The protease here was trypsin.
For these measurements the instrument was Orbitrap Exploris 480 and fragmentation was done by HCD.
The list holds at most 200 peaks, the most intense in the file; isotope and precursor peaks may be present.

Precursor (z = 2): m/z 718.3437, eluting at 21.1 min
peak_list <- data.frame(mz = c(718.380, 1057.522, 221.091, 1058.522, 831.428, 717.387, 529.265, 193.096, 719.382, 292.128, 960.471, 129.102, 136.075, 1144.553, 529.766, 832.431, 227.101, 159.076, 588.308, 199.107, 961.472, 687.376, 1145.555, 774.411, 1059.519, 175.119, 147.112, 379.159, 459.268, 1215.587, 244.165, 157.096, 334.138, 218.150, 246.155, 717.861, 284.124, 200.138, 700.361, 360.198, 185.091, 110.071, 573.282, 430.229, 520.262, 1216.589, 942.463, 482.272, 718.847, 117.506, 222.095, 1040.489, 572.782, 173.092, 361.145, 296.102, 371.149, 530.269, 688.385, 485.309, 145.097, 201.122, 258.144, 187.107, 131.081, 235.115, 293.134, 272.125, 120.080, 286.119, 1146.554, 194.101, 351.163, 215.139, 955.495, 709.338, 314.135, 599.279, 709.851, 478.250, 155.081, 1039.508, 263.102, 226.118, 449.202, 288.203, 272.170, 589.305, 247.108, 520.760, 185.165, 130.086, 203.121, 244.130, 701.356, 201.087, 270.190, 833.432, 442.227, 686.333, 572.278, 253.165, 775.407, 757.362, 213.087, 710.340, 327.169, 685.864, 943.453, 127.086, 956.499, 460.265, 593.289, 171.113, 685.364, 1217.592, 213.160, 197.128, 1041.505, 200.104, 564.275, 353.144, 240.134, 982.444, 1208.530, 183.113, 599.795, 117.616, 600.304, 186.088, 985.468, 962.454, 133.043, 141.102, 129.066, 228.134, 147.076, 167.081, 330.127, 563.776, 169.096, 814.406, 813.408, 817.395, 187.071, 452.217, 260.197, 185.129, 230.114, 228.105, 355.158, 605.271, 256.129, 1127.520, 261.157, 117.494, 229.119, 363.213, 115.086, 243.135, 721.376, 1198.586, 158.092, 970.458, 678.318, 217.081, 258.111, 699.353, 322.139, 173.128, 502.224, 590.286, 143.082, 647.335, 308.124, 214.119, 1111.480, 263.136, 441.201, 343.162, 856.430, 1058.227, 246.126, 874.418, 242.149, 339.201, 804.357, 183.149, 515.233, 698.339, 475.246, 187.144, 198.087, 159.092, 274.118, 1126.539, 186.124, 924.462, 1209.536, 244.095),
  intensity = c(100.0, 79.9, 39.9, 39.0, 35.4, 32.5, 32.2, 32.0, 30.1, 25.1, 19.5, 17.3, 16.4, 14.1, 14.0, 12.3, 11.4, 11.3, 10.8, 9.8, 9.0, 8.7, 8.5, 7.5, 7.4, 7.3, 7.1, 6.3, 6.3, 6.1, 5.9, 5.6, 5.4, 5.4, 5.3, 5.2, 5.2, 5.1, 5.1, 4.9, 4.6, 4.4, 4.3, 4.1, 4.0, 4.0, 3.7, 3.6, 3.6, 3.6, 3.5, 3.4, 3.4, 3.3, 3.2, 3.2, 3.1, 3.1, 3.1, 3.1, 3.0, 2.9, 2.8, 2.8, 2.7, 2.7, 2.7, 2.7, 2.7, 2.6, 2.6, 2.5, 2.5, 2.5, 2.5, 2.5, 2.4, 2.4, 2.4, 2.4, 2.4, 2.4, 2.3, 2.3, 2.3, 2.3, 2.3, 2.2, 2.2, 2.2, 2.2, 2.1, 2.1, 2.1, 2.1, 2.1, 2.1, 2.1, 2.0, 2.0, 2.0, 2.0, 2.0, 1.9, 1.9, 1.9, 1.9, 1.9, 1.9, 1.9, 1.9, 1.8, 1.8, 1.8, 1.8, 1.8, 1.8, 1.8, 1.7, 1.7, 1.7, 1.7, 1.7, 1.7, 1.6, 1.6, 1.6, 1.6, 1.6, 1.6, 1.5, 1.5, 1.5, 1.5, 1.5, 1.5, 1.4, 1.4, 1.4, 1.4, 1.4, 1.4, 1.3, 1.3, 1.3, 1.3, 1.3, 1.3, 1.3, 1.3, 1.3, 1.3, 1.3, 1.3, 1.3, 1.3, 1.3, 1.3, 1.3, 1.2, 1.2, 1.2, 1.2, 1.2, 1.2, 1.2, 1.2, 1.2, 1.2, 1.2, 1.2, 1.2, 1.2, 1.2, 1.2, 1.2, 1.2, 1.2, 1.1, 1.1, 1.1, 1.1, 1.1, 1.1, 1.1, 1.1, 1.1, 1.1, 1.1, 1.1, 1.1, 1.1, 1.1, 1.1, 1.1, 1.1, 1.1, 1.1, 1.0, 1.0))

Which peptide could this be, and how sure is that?
GYASPEGSVEVNAR
Confidence: almost certain

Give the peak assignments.
| m/z | ion |
|---|---|
| 131.081 | AS-CO internal |
| 136.075 | Imm-Y |
| 157.096 | SP-CO internal |
| 158.092 | y1-NH3 |
| 159.076 | AS internal |
| 167.081 | SP-H2O internal |
| 169.096 | SV-H2O internal |
| 175.119 | y1 |
| 185.091 | SP internal |
| 186.088 | NA internal |
| 186.124 | VN-CO internal |
| 187.071 | EG internal |
| 187.107 | SV internal |
| 193.096 | a2 |
| 194.101 | a2 13C |
| 199.107 | PE-CO internal |
| 201.122 | VE-CO internal |
| 214.119 | VN internal |
| 221.091 | b2 |
| 222.095 | b2 13C |
| 226.118 | GSV-H2O internal |
| 227.101 | PE internal |
| 228.105 | PE internal 13C |
| 229.119 | VE internal |
| 244.130 | GSV internal |
| 246.155 | y2 |
| 256.129 | ASP internal |
| 274.118 | b3-H2O |
| 284.124 | PEG internal |
| 292.128 | b3 |
| 293.134 | b3 13C |
| 314.135 | SPE internal |
| 322.139 | YAS internal |
| 343.162 | EVN internal |
| 351.163 | a4 |
| 360.198 | y3 |
| 361.145 | b4-H2O |
| 379.159 | b4 |
| 442.227 | VEVN internal |
| 459.268 | y4 |
| 520.262 | y10-H2O 2+ |
| 520.760 | y10-H2O 2+ 13C |
| 529.265 | y10 2+ |
| 529.766 | y10 2+ 13C |
| 530.269 | y10 2+ 13C2 |
| 563.776 | y11-H2O 2+ |
| 564.275 | y11-H2O 2+ 13C |
| 572.782 | y11 2+ |
| 573.282 | y11 2+ 13C |
| 588.308 | y5 |
| 687.376 | y6 |
| 688.385 | y6 13C |
| 709.338 | p-H2O 2+ |
| 774.411 | y7 |
| 814.406 | y8-NH3 |
| 831.428 | y8 |
| 832.431 | y8 13C |
| 833.432 | y8 13C2 |
| 942.463 | y9-H2O |
| 943.453 | y9-NH3 |
| 960.471 | y9 |
| 961.472 | y9 13C |
| 1039.508 | y10-H2O |
| 1040.489 | y10-NH3 |
| 1057.522 | y10 |
| 1058.522 | y10 13C |
| 1059.519 | y10 13C2 |
| 1126.539 | y11-H2O |
| 1127.520 | y11-NH3 |
| 1144.553 | y11 |
| 1145.555 | y11 13C |
| 1146.554 | y11 13C2 |
| 1215.587 | y12 |
| 1216.589 | y12 13C |
| 1217.592 | y12 13C2 |

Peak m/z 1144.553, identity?
The ion y11 accounts for m/z 1144.553: the last 11 residues (SPEGSVEVNAR), charge 1+.

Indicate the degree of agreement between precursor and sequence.
Expected m/z 718.3442; deviation -0.7 ppm.

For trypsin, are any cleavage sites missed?
Missed cleavages: none.

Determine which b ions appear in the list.
b2, b3 and b4.